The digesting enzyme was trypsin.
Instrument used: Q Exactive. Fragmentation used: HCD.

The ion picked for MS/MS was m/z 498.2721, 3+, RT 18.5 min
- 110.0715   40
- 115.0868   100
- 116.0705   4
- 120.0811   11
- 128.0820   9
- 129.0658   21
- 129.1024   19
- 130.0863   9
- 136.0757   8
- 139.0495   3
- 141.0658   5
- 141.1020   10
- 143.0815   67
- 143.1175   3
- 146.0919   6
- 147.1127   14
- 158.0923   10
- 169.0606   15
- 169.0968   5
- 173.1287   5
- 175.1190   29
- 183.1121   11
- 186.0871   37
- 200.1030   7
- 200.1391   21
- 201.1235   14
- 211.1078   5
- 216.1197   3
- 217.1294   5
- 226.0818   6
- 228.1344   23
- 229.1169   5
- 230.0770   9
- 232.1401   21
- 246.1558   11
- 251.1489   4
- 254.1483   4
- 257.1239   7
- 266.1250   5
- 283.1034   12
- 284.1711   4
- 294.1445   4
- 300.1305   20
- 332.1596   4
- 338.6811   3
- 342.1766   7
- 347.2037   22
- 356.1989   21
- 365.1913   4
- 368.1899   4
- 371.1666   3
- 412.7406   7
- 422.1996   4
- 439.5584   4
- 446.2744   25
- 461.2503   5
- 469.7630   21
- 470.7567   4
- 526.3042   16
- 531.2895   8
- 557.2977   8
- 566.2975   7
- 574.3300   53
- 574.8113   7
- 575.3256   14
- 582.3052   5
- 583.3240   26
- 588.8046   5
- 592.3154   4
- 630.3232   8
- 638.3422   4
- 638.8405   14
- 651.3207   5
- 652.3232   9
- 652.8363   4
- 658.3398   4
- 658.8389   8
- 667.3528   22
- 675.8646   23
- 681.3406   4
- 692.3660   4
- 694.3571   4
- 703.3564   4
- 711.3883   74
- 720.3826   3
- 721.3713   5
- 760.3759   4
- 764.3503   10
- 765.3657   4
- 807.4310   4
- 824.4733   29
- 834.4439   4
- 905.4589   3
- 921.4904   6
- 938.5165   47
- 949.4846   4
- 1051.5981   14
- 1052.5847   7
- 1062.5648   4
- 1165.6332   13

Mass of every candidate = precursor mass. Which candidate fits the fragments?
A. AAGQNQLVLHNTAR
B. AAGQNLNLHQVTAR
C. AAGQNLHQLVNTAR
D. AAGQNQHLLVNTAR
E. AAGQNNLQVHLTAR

AAGQNLNLHQVTAR, option B.

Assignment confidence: 0.99
Fragment annotation: Imm-H at 110.0715, a2 at 115.0868, int(AG) at 129.0658, b2 at 143.0815, y1-NH3 at 158.0923, int(VT-CO) at 173.1287, y1 at 175.1190, int(VT-H2O) at 183.1121, int(GQ) at 186.0871, b3 at 200.1030, int(NL-CO) at 200.1391, int(VT) at 201.1235, int(NL) at 228.1344, y2 at 246.1558, int(LH) at 251.1489, int(AGQ) at 257.1239, int(HQ) at 266.1250, int(GQN) at 300.1305, int(NLN) at 342.1766, y3 at 347.2037, y6++ at 356.1989, int(NLH) at 365.1913, int(AGQN) at 371.1666, y7++ at 412.7406, y4 at 446.2744, y8-NH3++ at 461.2503, y8++ at 469.7630, y9++ at 526.3042, y5 at 574.3300, y10-NH3++ at 574.8113, y10++ at 583.3240, y11-NH3++ at 638.8405, b7-H2O at 651.3207, y12-NH3++ at 667.3528, y12++ at 675.8646, y6-NH3 at 694.3571, y6 at 711.3883, y7 at 824.4733, y8-NH3 at 921.4904, y8 at 938.5165, y9 at 1051.5981, y10 at 1165.6332